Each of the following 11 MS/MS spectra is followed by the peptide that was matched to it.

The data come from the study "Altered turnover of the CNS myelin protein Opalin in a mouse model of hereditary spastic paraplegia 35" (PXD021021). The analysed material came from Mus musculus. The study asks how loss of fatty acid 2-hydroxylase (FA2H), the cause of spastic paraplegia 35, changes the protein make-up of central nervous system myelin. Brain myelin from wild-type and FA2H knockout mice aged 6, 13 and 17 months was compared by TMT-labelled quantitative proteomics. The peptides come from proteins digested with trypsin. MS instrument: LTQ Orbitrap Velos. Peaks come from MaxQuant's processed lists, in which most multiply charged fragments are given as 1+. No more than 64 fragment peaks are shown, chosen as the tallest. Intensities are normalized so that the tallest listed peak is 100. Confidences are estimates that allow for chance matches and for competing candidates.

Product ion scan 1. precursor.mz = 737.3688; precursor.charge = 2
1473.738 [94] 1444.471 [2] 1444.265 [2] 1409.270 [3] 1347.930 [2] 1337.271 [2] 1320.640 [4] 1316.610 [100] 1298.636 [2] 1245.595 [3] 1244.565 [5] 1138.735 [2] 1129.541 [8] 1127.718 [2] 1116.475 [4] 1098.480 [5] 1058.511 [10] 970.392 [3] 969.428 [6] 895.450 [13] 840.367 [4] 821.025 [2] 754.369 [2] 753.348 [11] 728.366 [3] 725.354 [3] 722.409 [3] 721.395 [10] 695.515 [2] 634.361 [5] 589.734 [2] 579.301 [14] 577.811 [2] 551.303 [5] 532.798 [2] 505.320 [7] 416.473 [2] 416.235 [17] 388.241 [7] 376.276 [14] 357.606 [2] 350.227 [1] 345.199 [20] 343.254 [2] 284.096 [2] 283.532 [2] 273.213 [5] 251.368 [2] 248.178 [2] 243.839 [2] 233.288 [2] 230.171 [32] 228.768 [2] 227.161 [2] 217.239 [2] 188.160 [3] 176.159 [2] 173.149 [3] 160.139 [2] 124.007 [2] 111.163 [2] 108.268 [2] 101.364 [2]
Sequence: [+229.1629]-DAYC[+71.0371]SEEK[+229.1629]
Match confidence: 99%
Runners-up: none close
Ion assignments:
230.171 cleaved tag
345.199 b1
376.276 y1
388.241 a2
416.235 b2
505.320 y2
551.303 a3
579.301 b3
634.361 y3
721.395 y4
725.354 a4
728.366 prec-H2O^2
753.348 b4
840.367 b5
895.450 y5
969.428 b6
1058.511 y6
1098.480 b7
1129.541 y7
1473.738 prec

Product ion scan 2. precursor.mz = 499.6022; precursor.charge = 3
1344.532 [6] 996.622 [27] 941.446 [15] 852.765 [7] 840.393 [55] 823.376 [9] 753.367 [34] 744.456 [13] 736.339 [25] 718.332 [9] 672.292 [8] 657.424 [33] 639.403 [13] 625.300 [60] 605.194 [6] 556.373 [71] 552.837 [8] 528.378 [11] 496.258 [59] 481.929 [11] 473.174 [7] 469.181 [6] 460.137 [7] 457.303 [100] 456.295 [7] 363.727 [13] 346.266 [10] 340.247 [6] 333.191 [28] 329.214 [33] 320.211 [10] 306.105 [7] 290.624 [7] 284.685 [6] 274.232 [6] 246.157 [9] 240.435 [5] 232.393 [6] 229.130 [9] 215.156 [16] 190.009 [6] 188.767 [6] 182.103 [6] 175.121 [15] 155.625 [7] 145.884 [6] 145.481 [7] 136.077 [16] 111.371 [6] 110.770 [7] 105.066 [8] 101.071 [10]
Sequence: [+229.1629]-VQVTSQEYSAR
Match confidence: 99%
Runners-up: none close
Ion assignments:
101.071 Imm-Q
136.077 Imm-Y
175.121 y1
229.130 y2-NH3
246.157 y2
333.191 y3
457.303 b2
496.258 y4
528.378 a3
556.373 b3
625.300 y5
639.403 b4-H2O
657.424 b4
736.339 y6-NH3
744.456 b5
753.367 y6
823.376 y7-NH3
840.393 y7
941.446 y8

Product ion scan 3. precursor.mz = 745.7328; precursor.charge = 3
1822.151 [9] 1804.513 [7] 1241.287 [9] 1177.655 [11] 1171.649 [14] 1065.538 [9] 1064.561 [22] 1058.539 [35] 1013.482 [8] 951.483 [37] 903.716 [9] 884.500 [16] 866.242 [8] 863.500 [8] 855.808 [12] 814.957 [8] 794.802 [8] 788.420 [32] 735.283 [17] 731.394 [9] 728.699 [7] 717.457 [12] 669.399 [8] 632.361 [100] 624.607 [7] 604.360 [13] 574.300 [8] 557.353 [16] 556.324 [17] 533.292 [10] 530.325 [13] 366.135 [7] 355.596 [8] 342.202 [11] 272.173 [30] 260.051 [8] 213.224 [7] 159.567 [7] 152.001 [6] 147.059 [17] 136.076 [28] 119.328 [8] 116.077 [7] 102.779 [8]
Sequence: [+229.1629]-DVLC[+71.0371]GYLLC[+71.0371]TNIGNIPR
Match confidence: 99%
Runners-up: none close
Ion assignments:
136.076 Imm-Y
272.173 y2
556.324 y5
557.353 b3
669.399 y6
731.394 b4
788.420 b5
884.500 y8
951.483 b6
1058.539 y9
1064.561 b7
1177.655 b8

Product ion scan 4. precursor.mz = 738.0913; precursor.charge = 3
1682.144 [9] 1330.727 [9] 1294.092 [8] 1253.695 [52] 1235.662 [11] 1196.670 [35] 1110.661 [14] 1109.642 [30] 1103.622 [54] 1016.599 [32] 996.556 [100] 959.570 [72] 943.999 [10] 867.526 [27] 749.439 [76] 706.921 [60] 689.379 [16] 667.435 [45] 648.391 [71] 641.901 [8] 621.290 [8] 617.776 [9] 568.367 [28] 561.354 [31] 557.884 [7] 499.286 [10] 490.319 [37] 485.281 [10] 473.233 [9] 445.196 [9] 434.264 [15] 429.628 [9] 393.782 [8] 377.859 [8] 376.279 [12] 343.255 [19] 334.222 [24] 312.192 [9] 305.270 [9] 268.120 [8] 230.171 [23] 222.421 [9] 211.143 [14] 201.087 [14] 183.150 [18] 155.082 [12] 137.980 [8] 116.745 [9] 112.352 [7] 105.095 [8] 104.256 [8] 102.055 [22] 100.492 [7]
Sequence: [+229.1629]-LPQVAEEISGPLTSANK[+229.1629]
Match confidence: 99%
Runners-up: none close
Ion assignments:
102.055 Imm-E
155.082 int(GP)
183.150 int(PL-CO)
201.087 int(AE)
211.143 int(PL)
230.171 cleaved tag
312.192 int(PLT)
343.255 b1
376.279 y1
490.319 y2
561.354 y3
568.367 b3
648.391 y4
667.435 b4
749.439 y5
867.526 b6
959.570 y7
996.556 b7
1016.599 y8
1103.622 y9
1109.642 b8
1196.670 b9
1235.662 b10-H2O
1253.695 b10

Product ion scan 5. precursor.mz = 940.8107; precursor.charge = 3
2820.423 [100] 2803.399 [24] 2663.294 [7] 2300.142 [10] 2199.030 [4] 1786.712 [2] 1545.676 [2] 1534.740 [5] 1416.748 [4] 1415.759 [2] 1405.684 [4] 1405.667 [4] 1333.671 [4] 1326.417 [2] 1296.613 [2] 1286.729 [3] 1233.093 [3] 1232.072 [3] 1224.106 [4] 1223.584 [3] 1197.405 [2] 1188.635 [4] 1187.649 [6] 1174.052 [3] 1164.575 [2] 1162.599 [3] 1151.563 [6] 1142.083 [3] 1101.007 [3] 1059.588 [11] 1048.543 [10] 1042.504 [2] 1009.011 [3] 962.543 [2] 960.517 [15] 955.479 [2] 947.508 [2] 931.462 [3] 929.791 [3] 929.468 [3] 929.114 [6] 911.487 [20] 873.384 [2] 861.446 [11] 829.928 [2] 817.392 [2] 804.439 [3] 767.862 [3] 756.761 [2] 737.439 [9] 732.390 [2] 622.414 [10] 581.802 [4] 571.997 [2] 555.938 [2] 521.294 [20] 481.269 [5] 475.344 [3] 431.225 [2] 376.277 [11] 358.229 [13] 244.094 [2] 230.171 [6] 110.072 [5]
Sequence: [+229.1629]-QYPWGVVQVENENHC[+71.0371]DFVK[+229.1629]
Match confidence: 99%
Runners-up: none close
Ion assignments:
110.072 Imm-H
230.171 cleaved tag
244.094 int(EN)
358.229 b1
376.277 y1
475.344 y2
521.294 b2
581.802 y7^2
622.414 y3
737.439 y4
767.862 y10^2
804.439 b4
817.392 y11^2
861.446 b5
911.487 y5
955.479 b14^2
960.517 b6
1009.011 y15^2
1042.504 b15^2
1048.543 y6
1059.588 b7
1162.599 y7
1187.649 b8
1223.584 y18-NH3^2
1286.729 b9
1405.667 y9
1415.759 b10
1534.740 y10
2199.030 b16
2300.142 y17
2820.423 prec

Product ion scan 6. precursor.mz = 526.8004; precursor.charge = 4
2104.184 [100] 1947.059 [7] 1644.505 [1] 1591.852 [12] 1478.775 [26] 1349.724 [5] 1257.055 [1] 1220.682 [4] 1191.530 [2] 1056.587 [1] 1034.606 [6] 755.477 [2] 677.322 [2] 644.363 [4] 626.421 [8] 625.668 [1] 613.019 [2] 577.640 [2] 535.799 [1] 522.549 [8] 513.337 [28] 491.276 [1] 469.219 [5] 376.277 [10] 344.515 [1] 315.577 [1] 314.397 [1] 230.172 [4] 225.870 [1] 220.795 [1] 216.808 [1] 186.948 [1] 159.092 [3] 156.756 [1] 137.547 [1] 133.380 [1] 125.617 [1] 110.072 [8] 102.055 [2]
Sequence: [+229.1629]-NFGEK[+229.1629]WEEIHK[+229.1629]
Match confidence: 99%
Runners-up: none close
Ion assignments:
102.055 Imm-E
110.072 Imm-H
159.092 Imm-W
230.172 cleaved tag
376.277 y1
491.276 b2
513.337 y2
522.549 prec-NH3^4
535.799 y6^2
626.421 y3
1034.606 b5
1220.682 b6
1349.724 b7
1478.775 b8
1591.852 b9
2104.184 prec

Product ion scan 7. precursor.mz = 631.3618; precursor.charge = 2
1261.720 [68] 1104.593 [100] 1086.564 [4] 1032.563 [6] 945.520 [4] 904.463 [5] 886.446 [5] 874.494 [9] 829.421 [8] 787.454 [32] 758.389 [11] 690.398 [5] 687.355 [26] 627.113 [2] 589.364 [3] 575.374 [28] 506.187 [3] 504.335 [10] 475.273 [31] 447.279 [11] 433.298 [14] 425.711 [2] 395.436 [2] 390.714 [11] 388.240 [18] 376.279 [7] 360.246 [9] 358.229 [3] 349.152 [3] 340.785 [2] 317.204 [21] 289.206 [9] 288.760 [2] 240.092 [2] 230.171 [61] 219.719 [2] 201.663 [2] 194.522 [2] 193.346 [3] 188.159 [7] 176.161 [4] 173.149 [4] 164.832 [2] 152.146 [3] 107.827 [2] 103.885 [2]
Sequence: [+229.1629]-SASPDAAGK[+229.1629]
Match confidence: 99%
Runners-up: none close
Ion assignments:
230.171 cleaved tag
289.206 a1
317.204 b1
360.246 a2
376.279 y1
388.240 b2
433.298 y2
447.279 a3
475.273 b3
504.335 y3
575.374 y4
687.355 b5
690.398 y5
758.389 b6
787.454 y6
829.421 b7
874.494 y7
886.446 b8
945.520 y8
1261.720 prec

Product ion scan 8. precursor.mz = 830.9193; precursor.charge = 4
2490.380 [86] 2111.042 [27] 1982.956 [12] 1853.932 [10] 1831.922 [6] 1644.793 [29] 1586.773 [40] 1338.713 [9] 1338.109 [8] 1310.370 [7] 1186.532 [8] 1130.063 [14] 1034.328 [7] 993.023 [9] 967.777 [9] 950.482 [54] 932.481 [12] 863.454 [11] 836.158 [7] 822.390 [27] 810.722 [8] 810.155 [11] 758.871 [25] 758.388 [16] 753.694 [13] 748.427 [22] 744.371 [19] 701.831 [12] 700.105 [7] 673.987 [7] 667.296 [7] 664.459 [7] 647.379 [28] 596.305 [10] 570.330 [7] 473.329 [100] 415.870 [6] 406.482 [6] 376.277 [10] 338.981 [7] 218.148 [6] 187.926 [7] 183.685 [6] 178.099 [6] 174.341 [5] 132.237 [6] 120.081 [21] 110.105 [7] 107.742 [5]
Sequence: [+229.1629]-AIHM[+15.9949]ALDC[+71.0371]C[+71.0371]GIAGPLEQFISDTC[+71.0371]PK[+229.1629]
Match confidence: 99%
Runners-up: none close
Ion assignments:
120.081 Imm-F
376.277 y1
473.329 y2
647.379 y3
701.831 b10^2
748.427 y4
822.390 b13^2
863.454 y5
932.481 y6-H2O
950.482 y6
1338.713 y9
1586.773 b12
1853.932 b15
1982.956 b16
2111.042 b17

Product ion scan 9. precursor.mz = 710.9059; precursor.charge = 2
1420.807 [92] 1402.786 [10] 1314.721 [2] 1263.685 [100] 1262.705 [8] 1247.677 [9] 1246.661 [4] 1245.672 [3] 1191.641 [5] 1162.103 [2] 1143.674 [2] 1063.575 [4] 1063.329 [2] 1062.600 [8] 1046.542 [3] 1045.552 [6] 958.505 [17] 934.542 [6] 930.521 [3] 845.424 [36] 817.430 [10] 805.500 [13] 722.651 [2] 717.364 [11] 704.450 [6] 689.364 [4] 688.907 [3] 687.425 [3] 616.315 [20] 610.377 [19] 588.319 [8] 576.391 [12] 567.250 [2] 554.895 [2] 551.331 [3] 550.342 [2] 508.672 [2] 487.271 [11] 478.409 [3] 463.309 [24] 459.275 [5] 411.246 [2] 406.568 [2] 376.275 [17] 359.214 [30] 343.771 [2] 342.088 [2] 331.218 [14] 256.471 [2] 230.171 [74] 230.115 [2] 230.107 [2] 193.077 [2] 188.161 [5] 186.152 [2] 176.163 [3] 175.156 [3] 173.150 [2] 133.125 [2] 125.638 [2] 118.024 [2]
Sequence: [+229.1629]-EQETQISK[+229.1629]
Match confidence: 99%
Runners-up: none close
Ion assignments:
230.171 cleaved tag
331.218 a1
359.214 b1
376.275 y1
459.275 a2
463.309 y2
487.271 b2
576.391 y3
588.319 a3
616.315 b3
687.425 y4-NH3
689.364 a4
704.450 y4
717.364 b4
805.500 y5
817.430 a5
845.424 b5
934.542 y6
958.505 b6
1062.600 y7
1420.807 prec

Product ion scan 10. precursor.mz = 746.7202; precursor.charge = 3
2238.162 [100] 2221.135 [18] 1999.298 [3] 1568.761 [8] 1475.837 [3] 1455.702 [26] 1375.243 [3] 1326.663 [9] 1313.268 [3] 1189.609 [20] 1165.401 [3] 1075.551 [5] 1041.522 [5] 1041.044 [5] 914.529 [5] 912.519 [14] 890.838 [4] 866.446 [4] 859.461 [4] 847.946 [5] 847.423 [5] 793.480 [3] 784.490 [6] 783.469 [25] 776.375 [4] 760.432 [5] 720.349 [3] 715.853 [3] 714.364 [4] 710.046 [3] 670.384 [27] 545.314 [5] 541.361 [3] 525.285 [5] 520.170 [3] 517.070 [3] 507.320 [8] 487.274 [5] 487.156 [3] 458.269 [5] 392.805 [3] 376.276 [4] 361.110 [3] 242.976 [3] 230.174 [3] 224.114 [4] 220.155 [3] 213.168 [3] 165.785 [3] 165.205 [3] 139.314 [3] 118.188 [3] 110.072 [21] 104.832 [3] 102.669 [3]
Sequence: [+229.1629]-SLDGASVSENHEIYMK[+229.1629]
Match confidence: 99%
Runners-up: none close
Ion assignments:
110.072 Imm-H
376.276 y1
507.320 y2
525.285 y6^2
545.314 b3
670.384 y3
776.375 b13-NH3^2
783.469 y4
847.423 y13^2
859.461 b7
912.519 y5
1075.551 b9
1189.609 b10
1326.663 b11
1455.702 b12
1568.761 b13
2238.162 prec

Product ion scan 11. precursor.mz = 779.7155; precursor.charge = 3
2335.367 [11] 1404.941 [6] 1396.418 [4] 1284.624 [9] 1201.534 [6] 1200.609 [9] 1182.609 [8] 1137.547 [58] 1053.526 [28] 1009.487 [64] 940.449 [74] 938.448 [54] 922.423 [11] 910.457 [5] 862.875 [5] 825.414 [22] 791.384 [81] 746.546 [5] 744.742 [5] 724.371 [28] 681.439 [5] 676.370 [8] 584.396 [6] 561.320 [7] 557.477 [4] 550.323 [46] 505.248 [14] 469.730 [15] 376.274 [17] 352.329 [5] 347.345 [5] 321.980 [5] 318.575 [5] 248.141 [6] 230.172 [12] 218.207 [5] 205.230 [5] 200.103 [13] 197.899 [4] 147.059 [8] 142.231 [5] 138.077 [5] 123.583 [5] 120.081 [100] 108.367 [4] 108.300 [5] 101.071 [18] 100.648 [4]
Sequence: [+229.1629]-TVMDDFAQFLDTC[+71.0371]C[+71.0371]K[+229.1629]
Match confidence: 99%
Runners-up: none close
Ion assignments:
101.071 Imm-Q
120.081 Imm-F
200.103 int(AQ)
230.172 cleaved tag
376.274 y1
550.323 y2
561.320 b3
724.371 y3
791.384 b5
825.414 y4
910.457 a6
922.423 y5-H2O
938.448 b6
940.449 y5
1009.487 b7
1053.526 y6
1137.547 b8
1200.609 y7
1284.624 b9